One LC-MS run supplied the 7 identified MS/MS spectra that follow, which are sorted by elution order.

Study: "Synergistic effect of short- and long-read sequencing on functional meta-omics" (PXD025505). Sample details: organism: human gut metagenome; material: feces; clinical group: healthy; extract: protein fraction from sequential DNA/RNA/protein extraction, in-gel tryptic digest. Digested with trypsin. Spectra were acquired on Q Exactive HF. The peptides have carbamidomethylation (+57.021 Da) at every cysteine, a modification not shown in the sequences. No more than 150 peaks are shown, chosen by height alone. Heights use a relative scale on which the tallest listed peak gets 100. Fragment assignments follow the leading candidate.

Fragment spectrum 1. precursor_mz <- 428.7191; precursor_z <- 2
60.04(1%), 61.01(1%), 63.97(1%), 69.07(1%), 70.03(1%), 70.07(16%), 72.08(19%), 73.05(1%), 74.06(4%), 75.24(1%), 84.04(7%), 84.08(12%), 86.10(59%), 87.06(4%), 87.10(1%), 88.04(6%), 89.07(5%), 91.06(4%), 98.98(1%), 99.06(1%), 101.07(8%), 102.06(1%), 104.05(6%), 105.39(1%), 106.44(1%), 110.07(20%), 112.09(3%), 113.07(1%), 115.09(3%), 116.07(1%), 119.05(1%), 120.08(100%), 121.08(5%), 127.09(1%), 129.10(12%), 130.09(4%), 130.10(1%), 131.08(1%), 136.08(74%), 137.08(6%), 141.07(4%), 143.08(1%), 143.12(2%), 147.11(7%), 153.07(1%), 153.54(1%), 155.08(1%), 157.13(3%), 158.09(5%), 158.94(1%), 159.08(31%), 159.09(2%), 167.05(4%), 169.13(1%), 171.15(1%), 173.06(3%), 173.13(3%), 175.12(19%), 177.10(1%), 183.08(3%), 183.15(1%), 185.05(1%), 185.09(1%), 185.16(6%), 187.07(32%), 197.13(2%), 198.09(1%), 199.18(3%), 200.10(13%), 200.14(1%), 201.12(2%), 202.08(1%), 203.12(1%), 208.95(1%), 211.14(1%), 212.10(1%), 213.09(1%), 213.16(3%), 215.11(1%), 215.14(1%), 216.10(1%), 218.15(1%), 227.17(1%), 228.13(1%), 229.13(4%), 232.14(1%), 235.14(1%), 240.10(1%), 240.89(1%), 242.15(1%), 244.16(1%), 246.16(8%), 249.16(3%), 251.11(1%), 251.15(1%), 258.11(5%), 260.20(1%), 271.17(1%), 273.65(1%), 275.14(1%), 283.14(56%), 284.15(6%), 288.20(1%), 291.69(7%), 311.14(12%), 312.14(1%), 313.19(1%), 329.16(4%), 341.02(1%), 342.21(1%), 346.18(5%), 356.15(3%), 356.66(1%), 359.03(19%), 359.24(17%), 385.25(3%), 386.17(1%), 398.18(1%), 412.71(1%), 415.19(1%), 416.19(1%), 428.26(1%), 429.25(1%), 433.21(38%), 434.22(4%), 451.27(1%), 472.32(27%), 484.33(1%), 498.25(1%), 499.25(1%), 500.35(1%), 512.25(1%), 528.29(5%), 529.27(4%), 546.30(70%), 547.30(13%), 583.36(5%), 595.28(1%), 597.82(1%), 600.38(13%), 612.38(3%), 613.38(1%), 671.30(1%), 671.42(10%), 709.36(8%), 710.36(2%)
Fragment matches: 175.12 [y1]; 232.14 [y2]; 346.18 [y3]; 433.21 [y4]; 546.30 [y5]; 273.65 [y5^2]; 709.36 [y6]; 311.14 [b2]; 158.09 [y1-17]; 215.11 [y2-17]; 329.16 [y3-17]; 416.19 [y4-17]; 528.29 [y5-18]; 529.27 [y5-17]; 283.14 [a2]; 173.13 [int(LS-28)]; 201.12 [int(LS)]; 202.08 [int(SN)]; 60.04 [S immonium]; 86.10 [L/I immonium]; 87.06 [N immonium]; 112.09 [R-17 immonium]; 120.08 [F immonium]; 136.08 [Y immonium]; 87.10 [L/I immonium 13C]; 121.08 [F immonium 13C]; 137.08 [Y immonium 13C]; 284.15 [a2 13C]; 312.14 [b2 13C]; 434.22 [y4 13C]; 547.30 [y5 13C]; 710.36 [y6 13C]
Suggested sequence: FYLSNGR
Confidence in the match: very high, 99%
Monoisotopic mass: 855.4239 Da | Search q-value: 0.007

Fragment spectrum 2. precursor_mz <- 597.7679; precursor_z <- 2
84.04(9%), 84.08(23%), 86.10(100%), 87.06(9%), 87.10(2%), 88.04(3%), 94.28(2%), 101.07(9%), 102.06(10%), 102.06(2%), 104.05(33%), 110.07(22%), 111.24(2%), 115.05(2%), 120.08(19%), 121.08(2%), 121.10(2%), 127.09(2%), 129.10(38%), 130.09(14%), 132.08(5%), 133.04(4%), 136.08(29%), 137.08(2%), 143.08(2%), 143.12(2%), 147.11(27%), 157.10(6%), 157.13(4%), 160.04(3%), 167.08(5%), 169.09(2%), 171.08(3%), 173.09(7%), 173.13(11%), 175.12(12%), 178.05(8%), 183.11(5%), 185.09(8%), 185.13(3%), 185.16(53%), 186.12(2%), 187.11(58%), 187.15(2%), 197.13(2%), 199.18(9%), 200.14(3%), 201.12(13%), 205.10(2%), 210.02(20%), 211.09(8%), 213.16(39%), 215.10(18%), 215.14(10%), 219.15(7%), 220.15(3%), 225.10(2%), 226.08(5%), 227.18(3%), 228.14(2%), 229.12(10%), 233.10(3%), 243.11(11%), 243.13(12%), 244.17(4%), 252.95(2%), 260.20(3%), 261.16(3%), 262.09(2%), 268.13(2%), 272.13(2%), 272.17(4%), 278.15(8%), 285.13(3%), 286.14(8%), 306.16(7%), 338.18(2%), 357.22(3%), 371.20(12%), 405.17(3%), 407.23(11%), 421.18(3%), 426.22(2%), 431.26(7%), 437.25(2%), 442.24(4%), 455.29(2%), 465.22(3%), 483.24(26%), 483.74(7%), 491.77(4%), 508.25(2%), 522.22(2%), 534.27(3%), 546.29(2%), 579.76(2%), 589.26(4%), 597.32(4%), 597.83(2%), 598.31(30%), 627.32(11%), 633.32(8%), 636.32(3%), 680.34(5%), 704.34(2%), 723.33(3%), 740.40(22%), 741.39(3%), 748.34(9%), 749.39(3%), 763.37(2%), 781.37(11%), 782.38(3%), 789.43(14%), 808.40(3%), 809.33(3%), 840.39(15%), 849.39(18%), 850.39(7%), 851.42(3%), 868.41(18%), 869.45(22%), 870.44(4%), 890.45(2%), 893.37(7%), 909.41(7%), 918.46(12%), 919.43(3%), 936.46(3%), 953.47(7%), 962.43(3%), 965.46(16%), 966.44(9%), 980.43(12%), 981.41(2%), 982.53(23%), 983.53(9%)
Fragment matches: 147.11 [y1]; 260.20 [y2]; 431.26 [y4]; 546.29 [y5]; 633.32 [y6]; 748.34 [y7]; 849.39 [y8]; 980.43 [y9]; 215.10 [b2]; 129.10 [y1-18]; 130.09 [y1-17]; 357.22 [y3-17]; 962.43 [y9-18]; 88.04 [a1]; 187.11 [a2]; 589.26 [p-17^2]; 84.08 [K-17 immonium]; 86.10 [L/I immonium]; 87.06 [N immonium]; 104.05 [M immonium]; 87.10 [L/I immonium 13C]; 850.39 [y8 13C]
Suggested sequence: DVMTDSDGNLK
Confidence in the match: very high, 99%
Monoisotopic mass: 1193.5234 Da | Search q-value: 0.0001
Probably co-isolated: VIIELNAAHSK [z=2] - 213.16 [b2]; 371.20 [y3]; 442.24 [y4]; 455.29 [b4]; 627.32 [y6]; 740.40 [y7]; 869.45 [y8]; 982.53 [y9]

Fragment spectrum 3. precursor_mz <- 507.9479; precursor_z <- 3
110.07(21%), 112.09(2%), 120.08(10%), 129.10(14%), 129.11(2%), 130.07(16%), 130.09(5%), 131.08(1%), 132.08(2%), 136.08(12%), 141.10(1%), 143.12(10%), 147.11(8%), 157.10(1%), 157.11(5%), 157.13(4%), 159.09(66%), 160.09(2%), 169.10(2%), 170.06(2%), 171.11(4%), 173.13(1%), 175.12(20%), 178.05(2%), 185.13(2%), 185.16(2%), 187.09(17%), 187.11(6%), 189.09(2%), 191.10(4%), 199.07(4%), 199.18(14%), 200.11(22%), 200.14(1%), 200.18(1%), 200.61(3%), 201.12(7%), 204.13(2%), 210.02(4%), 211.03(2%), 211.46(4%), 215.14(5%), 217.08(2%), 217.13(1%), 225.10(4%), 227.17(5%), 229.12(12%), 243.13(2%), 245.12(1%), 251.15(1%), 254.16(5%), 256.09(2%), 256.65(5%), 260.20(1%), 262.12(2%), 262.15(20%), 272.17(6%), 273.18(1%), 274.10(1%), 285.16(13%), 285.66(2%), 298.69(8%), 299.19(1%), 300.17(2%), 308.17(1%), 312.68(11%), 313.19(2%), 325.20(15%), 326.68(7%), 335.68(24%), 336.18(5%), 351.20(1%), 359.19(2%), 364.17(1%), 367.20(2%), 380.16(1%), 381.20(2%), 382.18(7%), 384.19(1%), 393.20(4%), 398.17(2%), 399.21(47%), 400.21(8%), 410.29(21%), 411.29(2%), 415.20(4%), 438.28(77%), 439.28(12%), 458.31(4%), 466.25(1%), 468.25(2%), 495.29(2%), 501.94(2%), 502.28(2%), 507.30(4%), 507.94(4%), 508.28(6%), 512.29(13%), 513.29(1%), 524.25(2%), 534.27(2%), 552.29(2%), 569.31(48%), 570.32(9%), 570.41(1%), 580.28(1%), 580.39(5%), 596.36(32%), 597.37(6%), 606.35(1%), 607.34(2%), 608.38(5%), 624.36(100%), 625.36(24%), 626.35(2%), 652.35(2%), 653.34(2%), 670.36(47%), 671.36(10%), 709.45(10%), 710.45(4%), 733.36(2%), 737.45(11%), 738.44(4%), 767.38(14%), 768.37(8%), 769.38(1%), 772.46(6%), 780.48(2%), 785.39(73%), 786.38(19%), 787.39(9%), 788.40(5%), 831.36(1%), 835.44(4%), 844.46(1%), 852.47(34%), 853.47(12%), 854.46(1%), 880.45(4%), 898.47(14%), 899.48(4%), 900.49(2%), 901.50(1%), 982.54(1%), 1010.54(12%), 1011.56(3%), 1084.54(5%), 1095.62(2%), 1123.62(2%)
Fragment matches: 175.12 [y1]; 262.15 [y2]; 399.21 [y3]; 200.11 [y3^2]; 512.29 [y4]; 256.65 [y4^2]; 569.31 [y5]; 285.16 [y5^2]; 670.36 [y6]; 335.68 [y6^2]; 785.39 [y7]; 393.20 [y7^2]; 898.47 [y8]; 254.16 [b2]; 325.20 [b3]; 438.28 [b4]; 624.36 [b5]; 312.68 [b5^2]; 737.45 [b6]; 852.47 [b7]; 1010.54 [b9]; 1123.62 [b10]; 157.11 [y1-18]; 245.12 [y2-17]; 381.20 [y3-18]; 382.18 [y3-17]; 191.10 [y3-18^2]; 552.29 [y5-17]; 652.35 [y6-18]; 326.68 [y6-18^2]; 767.38 [y7-18]; 768.37 [y7-17]; 384.19 [y7-18^2]; 880.45 [y8-18]; 534.27 [y9-17^2]; 308.17 [b3-17]; 606.35 [b5-18]; 607.34 [b5-17]; 835.44 [b7-17]; 468.25 [b8-18^2]; 129.11 [a1]; 410.29 [a4]; 596.36 [a5]; 709.45 [a6]; 982.54 [a9]; 1095.62 [a10]; 501.94 [p-18^3]; 141.10 [int(PA-28)]; 143.12 [int(GI-28)]; 157.13 [int(AI-28)]; 169.10 [int(PA)]; 171.11 [int(GI)]; 185.13 [int(AI)]; 189.09 [int(DT-28)]; 199.07 [int(DT-18)]; 201.12 [int(ID-28)]; 217.08 [int(DT)]; 225.10 [int(HS)]; 229.12 [int(ID)]; 251.15 [int(IH)]; 256.09 [int(DTG-18)]; 272.17 [int(IW-28)]; 274.10 [int(DTG)]; 300.17 [int(IW)]; 415.20 [int(WID)]; 110.07 [H immonium]; 112.09 [R-17 immonium]; 159.09 [W immonium]; 160.09 [W immonium 13C]; 200.61 [y3^2 13C]; 273.18 [int(IW-28) 13C]; 285.66 [y5^2 13C]; 313.19 [b5^2 13C]; 336.18 [y6^2 13C]; 400.21 [y3 13C]; 411.29 [a4 13C]; 439.28 [b4 13C]; 502.28 [p-18^3 13C]; 513.29 [y4 13C]; 570.32 [y5 13C]; 597.37 [a5 13C]; 625.36 [b5 13C]; 653.34 [y6-18 13C]; 671.36 [y6 13C]; 710.45 [a6 13C]; 738.44 [b6 13C]; 769.38 [y7-17 13C]; 853.47 [b7 13C]; 899.48 [y8 13C]
Suggested sequence: RPAIWIDTGIHSR
Confidence in the match: very high, 99%
Monoisotopic mass: 1520.8212 Da | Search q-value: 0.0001

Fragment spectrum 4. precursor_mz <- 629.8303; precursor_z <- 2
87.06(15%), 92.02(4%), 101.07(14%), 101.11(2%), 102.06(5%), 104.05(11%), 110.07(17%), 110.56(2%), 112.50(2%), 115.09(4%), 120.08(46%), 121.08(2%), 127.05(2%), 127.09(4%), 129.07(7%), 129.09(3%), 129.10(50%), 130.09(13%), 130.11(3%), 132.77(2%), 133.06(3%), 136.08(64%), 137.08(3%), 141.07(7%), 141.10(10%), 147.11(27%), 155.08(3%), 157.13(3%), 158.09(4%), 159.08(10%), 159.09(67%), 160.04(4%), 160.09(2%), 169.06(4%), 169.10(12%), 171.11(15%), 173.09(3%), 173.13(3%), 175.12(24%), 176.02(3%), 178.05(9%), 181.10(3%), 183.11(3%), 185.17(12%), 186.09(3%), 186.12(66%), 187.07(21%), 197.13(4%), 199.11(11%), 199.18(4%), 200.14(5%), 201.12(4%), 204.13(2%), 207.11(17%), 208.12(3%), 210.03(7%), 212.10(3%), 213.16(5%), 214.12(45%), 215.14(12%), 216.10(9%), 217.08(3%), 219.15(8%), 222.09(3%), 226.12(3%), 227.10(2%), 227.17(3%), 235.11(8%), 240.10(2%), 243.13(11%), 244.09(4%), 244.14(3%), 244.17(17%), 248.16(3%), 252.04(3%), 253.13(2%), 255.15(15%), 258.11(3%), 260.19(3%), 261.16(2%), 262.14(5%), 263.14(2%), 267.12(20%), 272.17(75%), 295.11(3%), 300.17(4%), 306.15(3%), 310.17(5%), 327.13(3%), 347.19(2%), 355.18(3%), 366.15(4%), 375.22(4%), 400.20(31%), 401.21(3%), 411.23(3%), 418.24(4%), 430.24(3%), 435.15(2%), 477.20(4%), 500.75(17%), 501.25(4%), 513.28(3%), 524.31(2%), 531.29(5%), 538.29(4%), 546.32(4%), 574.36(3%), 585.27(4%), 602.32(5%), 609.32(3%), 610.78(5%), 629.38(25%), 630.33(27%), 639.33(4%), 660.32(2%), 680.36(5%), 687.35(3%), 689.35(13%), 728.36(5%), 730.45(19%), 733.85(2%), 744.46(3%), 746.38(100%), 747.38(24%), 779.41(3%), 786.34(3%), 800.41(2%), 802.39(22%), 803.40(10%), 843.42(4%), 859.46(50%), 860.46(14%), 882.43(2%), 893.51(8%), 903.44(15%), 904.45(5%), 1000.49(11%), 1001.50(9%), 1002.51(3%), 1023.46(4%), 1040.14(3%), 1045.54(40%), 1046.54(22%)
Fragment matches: 175.12 [y1]; 272.17 [y2]; 430.24 [y4]; 531.29 [y5]; 602.32 [y6]; 689.35 [y7]; 746.38 [y8]; 859.46 [y9]; 1045.54 [y10]; 214.12 [b2]; 400.20 [b3]; 513.28 [b4]; 728.36 [b7]; 158.09 [y1-17]; 255.15 [y2-17]; 639.33 [b6-18]; 87.06 [a1]; 186.12 [a2]; 141.07 [int(SA-18)]; 155.08 [int(AT-18)]; 159.08 [int(SA)]; 171.11 [int(IG)]; 173.09 [int(AT)]; 181.10 [int(TP-18)]; 199.11 [int(TP)]; 216.10 [int(GSA)]; 300.17 [int(WI)]; 159.09 [W immonium]; 160.09 [W immonium 13C]; 401.21 [b3 13C]; 747.38 [y8 13C]; 860.46 [y9 13C]; 1046.54 [y10 13C]
Suggested sequence: NVWIGSATGTPR
Confidence in the match: high, 85%
Could also be: NVWLGSATGTPR (very low, 15%)
The sequence fits with Ile and with Leu.
Monoisotopic mass: 1257.6466 Da

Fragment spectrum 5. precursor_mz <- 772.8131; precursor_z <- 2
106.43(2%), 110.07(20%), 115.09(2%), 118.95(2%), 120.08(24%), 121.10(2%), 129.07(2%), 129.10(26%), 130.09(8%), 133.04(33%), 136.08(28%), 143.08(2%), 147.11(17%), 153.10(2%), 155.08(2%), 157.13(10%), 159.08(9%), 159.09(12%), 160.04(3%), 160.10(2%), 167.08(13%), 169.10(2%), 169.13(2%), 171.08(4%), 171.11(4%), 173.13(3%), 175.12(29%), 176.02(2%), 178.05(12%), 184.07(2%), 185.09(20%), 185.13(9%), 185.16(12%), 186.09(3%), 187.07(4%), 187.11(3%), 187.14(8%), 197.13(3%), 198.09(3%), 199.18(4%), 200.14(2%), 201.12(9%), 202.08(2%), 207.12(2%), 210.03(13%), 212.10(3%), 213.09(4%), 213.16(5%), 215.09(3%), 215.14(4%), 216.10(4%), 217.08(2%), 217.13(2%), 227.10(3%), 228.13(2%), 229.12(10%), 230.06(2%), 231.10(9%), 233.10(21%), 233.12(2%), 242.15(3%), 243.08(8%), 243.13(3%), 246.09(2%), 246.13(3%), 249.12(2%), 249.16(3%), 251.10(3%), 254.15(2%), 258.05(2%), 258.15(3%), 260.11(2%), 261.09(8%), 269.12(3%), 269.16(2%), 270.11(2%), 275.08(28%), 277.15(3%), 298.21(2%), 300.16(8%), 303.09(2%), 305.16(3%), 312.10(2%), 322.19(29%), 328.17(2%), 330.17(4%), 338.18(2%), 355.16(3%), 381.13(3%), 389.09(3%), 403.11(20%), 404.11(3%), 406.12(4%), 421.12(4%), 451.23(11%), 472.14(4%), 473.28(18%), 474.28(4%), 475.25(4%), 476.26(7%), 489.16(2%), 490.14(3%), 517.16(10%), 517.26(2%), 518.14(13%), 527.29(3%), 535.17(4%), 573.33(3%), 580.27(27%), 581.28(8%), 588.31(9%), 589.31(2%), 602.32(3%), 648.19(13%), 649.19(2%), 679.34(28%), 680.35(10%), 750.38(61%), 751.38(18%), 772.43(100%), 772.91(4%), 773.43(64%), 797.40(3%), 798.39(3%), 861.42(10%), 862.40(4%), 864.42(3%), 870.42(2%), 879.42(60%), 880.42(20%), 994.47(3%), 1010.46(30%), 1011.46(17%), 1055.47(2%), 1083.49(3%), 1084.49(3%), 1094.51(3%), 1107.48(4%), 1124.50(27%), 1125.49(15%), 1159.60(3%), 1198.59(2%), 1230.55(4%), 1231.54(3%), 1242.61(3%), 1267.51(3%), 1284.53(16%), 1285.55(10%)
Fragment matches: 175.12 [y1]; 322.19 [y2]; 451.23 [y3]; 580.27 [y4]; 679.34 [y5]; 750.38 [y6]; 879.42 [y7]; 1010.46 [y8]; 1124.50 [y9]; 1284.53 [y10]; 261.09 [b2]; 421.12 [b3]; 535.17 [b4]; 305.16 [y2-17]; 1107.48 [y9-17]; 1267.51 [y10-17]; 243.08 [b2-18]; 403.11 [b3-18]; 517.16 [b4-18]; 518.14 [b4-17]; 648.19 [b5-18]; 233.10 [a2]; 171.11 [int(AV)]; 201.12 [int(VE-28)]; 229.12 [int(VE)]; 275.08 [int(CN)]; 300.16 [int(EAV)]; 406.12 [int(MCN)]; 120.08 [F immonium]; 133.04 [C(cam) immonium]; 404.11 [b3-18 13C]; 649.19 [b5-18 13C]; 751.38 [y6 13C]; 880.42 [y7 13C]; 1011.46 [y8 13C]
Suggested sequence: EMCNMEAVEEFR
Confidence in the match: very high, 99%
Monoisotopic mass: 1543.6105 Da | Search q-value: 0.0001

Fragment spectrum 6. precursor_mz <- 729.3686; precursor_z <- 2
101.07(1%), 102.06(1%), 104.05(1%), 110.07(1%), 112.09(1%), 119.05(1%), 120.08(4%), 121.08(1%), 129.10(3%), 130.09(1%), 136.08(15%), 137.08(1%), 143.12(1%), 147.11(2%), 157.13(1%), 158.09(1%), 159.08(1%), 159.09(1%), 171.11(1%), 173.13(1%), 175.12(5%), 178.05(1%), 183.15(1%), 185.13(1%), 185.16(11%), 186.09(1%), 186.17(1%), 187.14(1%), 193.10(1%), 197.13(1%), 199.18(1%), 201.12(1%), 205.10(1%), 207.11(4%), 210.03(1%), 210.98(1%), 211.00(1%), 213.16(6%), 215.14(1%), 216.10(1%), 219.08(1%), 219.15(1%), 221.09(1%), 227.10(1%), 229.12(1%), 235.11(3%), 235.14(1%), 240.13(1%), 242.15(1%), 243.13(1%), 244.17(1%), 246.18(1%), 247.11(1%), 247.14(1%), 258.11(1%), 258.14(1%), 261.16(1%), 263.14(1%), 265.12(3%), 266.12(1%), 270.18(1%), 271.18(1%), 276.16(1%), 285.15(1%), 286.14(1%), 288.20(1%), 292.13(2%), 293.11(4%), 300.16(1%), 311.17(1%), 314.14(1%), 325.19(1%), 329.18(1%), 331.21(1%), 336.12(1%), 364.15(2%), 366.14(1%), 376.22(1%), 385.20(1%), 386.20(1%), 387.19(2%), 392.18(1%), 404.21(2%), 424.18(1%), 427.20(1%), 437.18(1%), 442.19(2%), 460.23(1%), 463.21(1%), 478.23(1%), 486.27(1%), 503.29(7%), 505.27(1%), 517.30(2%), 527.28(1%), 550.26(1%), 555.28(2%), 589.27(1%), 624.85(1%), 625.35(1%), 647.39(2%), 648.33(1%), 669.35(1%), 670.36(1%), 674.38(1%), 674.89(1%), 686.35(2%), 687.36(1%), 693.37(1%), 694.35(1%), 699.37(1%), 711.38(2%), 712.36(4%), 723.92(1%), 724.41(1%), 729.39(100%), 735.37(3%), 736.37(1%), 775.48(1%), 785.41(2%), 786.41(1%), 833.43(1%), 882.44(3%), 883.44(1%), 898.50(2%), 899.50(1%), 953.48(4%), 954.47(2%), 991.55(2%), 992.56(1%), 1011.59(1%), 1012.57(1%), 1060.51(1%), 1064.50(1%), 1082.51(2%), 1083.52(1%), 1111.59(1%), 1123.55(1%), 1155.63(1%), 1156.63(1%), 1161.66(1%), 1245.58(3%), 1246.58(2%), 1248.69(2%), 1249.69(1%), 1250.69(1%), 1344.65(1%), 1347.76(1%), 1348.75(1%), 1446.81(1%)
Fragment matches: 147.11 [y1]; 276.16 [y2]; 404.21 [y3]; 517.30 [y4]; 735.37 [y6]; 882.44 [y7]; 953.48 [y8]; 1082.51 [y9]; 1245.58 [y10]; 1344.65 [y11]; 213.16 [b2]; 376.22 [b3]; 505.27 [b4]; 129.10 [y1-18]; 130.09 [y1-17]; 258.14 [y2-18]; 386.20 [y3-18]; 387.19 [y3-17]; 1064.50 [y9-18]; 185.16 [a2]; 207.11 [int(FS-28)]; 219.08 [int(SM)]; 235.11 [int(FS)]; 235.14 [int(VY-28)]; 242.15 [int(IQ)]; 258.11 [int(QE)]; 263.14 [int(VY)]; 265.12 [int(YE-28)]; 293.11 [int(YE)]; 364.15 [int(YEA)]; 392.18 [int(VYE)]; 437.18 [int(AFSM)]; 463.21 [int(VYEA)]; 101.07 [Q immonium]; 102.06 [E immonium]; 104.05 [M immonium]; 120.08 [F immonium]; 136.08 [Y immonium]; 121.08 [F immonium 13C]; 137.08 [Y immonium 13C]; 186.17 [a2 13C]; 266.12 [int(YE-28) 13C]; 736.37 [y6 13C]; 883.44 [y7 13C]; 954.47 [y8 13C]; 1083.52 [y9 13C]; 1246.58 [y10 13C]
Suggested sequence: IVYEAFSMIQEK
Confidence in the match: very high, 99%
Monoisotopic mass: 1456.7272 Da | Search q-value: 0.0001

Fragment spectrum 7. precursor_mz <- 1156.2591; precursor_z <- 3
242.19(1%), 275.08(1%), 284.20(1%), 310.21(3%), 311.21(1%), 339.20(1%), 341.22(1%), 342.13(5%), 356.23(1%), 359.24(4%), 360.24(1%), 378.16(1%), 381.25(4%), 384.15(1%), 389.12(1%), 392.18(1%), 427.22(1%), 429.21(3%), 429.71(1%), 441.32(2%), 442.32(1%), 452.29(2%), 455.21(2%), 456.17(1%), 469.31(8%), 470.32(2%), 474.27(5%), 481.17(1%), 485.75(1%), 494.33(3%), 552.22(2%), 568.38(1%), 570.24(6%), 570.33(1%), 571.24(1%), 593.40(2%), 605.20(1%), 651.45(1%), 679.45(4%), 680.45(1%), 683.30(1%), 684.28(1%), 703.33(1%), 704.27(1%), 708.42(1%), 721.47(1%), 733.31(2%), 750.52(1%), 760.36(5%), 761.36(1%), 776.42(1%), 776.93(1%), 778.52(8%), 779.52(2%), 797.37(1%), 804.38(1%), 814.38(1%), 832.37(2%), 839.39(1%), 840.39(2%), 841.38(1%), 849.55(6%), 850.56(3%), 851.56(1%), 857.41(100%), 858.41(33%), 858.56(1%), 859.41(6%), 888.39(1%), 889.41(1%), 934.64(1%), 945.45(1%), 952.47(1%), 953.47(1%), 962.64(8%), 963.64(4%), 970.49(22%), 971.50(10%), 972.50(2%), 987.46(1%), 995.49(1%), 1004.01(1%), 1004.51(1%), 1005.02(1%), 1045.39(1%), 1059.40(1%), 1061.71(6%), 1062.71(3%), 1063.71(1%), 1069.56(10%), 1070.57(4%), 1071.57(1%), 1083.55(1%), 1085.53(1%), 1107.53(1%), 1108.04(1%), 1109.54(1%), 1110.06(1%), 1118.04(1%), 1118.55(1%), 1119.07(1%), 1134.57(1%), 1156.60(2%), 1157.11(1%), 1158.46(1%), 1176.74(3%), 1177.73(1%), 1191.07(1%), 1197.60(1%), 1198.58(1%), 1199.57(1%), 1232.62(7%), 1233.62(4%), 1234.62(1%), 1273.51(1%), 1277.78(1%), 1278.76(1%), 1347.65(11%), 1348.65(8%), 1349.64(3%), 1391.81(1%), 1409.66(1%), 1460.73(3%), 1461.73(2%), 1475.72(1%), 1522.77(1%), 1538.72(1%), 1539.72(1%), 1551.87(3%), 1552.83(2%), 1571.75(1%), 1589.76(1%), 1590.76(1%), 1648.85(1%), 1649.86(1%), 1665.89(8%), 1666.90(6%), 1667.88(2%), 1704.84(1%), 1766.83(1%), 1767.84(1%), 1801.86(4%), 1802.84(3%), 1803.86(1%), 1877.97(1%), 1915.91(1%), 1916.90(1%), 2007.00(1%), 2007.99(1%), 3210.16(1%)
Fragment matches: 359.24 [y3]; 474.27 [y4]; 703.33 [y6]; 760.36 [y7]; 857.41 [y8]; 429.21 [y8^2]; 970.49 [y9]; 485.75 [y9^2]; 1069.56 [y10]; 1232.62 [y11]; 1347.65 [y12]; 1460.73 [y13]; 1801.86 [y16]; 1915.91 [y17]; 242.19 [b2]; 356.23 [b3]; 469.31 [b4]; 679.45 [b6]; 778.52 [b7]; 849.55 [b8]; 962.64 [b9]; 1061.71 [b10]; 1176.74 [b11]; 1277.78 [b12]; 1391.81 [b13]; 1551.87 [b14]; 776.42 [b14^2]; 1665.89 [b15]; 1877.97 [b17]; 2007.00 [b18]; 1004.01 [b18^2]; 839.39 [y8-18]; 840.39 [y8-17]; 1571.75 [y14-18]; 339.20 [b3-17]; 452.29 [b4-17]; 381.25 [b7-17^2]; 995.49 [b18-17^2]; 441.32 [a4]; 750.52 [a7]; 934.64 [a9]; 275.08 [int(NC)]; 284.20 [int(IVA)]; 310.21 [int(PIV)]; 341.22 [int(LNI)]; 342.13 [int(PDE)]; 378.16 [int(DYV)]; 384.15 [int(PGND)]; 389.12 [int(NCN)]; 392.18 [int(IDY)]; 455.21 [int(PDEI)]; 456.17 [int(NPDE)]; 494.33 [int(PIVAI)]; 570.24 [int(PDEID)]; 593.40 [int(PIVAIV)]; 360.24 [y3 13C]; 429.71 [y8^2 13C]; 442.32 [a4 13C]; 470.32 [b4 13C]; 571.24 [int(PDEID) 13C]; 680.45 [b6 13C]; 761.36 [y7 13C]; 776.93 [b14^2 13C]; 779.52 [b7 13C]; 850.56 [b8 13C]; 851.56 [b8 13C2]; 858.41 [y8 13C]; 859.41 [y8 13C2]; 963.64 [b9 13C]; 971.50 [y9 13C]; 972.50 [y9 13C2]; 1004.51 [b18^2 13C]; 1062.71 [b10 13C]; 1063.71 [b10 13C2]; 1070.57 [y10 13C]; 1071.57 [y10 13C2]; 1233.62 [y11 13C]; 1234.62 [y11 13C2]; 1348.65 [y12 13C]; 1461.73 [y13 13C]; 1666.90 [b15 13C]; 1916.90 [y17 13C]; 2007.99 [b18 13C]
Suggested sequence: KLNIPIVAIVDTNCNPDEIDYVIPGNDDAIR
Confidence in the match: very high, 99%
Monoisotopic mass: 3465.7450 Da | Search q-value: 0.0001